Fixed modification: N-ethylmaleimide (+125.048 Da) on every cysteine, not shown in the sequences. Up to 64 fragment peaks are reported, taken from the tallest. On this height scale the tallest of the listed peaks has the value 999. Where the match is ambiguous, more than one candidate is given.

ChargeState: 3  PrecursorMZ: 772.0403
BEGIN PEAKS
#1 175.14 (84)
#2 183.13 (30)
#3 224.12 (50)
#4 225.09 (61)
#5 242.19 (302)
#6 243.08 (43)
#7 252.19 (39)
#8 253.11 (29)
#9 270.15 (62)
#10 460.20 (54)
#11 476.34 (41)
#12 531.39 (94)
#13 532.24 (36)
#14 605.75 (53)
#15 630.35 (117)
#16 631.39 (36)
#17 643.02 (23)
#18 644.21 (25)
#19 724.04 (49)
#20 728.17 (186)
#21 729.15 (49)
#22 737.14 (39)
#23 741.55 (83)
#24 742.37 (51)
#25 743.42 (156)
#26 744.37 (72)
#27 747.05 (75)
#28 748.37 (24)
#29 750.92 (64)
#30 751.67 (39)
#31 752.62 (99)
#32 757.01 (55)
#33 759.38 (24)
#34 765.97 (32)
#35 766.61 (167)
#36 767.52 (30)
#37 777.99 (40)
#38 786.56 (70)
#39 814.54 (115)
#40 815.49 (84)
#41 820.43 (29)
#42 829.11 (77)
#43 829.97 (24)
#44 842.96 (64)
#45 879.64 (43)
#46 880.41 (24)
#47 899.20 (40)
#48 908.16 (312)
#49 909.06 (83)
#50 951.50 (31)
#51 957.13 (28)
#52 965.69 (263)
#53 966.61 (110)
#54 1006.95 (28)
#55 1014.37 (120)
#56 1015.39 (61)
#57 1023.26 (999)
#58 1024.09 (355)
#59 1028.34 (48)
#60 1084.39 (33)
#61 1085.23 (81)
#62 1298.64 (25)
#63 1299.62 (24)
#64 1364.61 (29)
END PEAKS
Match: [+42.0106]-NIDDGTSDRPYSHALVAGIDR (75%)
Fragment matches:
BEGIN PEAKS
#1 175.14 (84) = y(1)
#2 183.13 (30) = ?
#3 224.12 (50) = ?
#4 225.09 (61) = ?
#5 242.19 (302) = a(2)
#6 243.08 (43) = ?
#7 252.19 (39) = b(2)-H2O
#8 253.11 (29) = ?
#9 270.15 (62) = b(2)
#10 460.20 (54) = y(4)
#11 476.34 (41) = y(9)++
#12 531.39 (94) = y(5)
#13 532.24 (36) = y(5) M+1
#14 605.75 (53) = ?
#15 630.35 (117) = y(6)
#16 631.39 (36) = y(6) M+1
#17 643.02 (23) = ?
#18 644.21 (25) = ?
#19 724.04 (49) = ?
#20 728.17 (186) = y(13)++
#21 729.15 (49) = ?
#22 737.14 (39) = ?
#23 741.55 (83) = ?
#24 742.37 (51) = ?
#25 743.42 (156) = y(7)
#26 744.37 (72) = y(7) M+1
#27 747.05 (75) = ?
#28 748.37 (24) = ?
#29 750.92 (64) = b(13)++
#30 751.67 (39) = ?
#31 752.62 (99) = ?
#32 757.01 (55) = ?
#33 759.38 (24) = ?
#34 765.97 (32) = ?
#35 766.61 (167) = ?
#36 767.52 (30) = ?
#37 777.99 (40) = ?
#38 786.56 (70) = b(14)++
#39 814.54 (115) = y(8)
#40 815.49 (84) = ?
#41 820.43 (29) = ?
#42 829.11 (77) = y(15)++
#43 829.97 (24) = ?
#44 842.96 (64) = b(15)++
#45 879.64 (43) = y(16)++
#46 880.41 (24) = ?
#47 899.20 (40) = ?
#48 908.16 (312) = y(17)++
#49 909.06 (83) = ?
#50 951.50 (31) = y(9)
#51 957.13 (28) = ?
#52 965.69 (263) = y(18)++
#53 966.61 (110) = ?
#54 1006.95 (28) = ?
#55 1014.37 (120) = y(19)-H2O++ or y(19)-NH3++
#56 1015.39 (61) = ?
#57 1023.26 (999) = y(19)++
#58 1024.09 (355) = ?
#59 1028.34 (48) = ?
#60 1084.39 (33) = ?
#61 1085.23 (81) = ?
#62 1298.64 (25) = y(12)
#63 1299.62 (24) = y(12) M+1
#64 1364.61 (29) = ?
END PEAKS

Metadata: The study covers Homo sapiens and Mus musculus. The study asks whether disrupting selenocysteine metabolism upstream of GPX4 drives oxidative cell death, measuring protein S-cysteinylation. PSTK-knockout human HT-1080 cells and Txnrd1-knockout mouse Pfa1 cells were treated with or without buthionine sulfoximine to deplete glutathione, in the presence of liproxstatin-1, and cysteinylated, NEM-capped and unmodified cysteines were quantified in the same run. Sample conditions: extract: in-gel tryptic digest. Protease used: trypsin. Tandem mass spectra were obtained on Orbitrap Fusion Lumos by means of HCD fragmentation. Fragment tolerance: 0.5 m/z.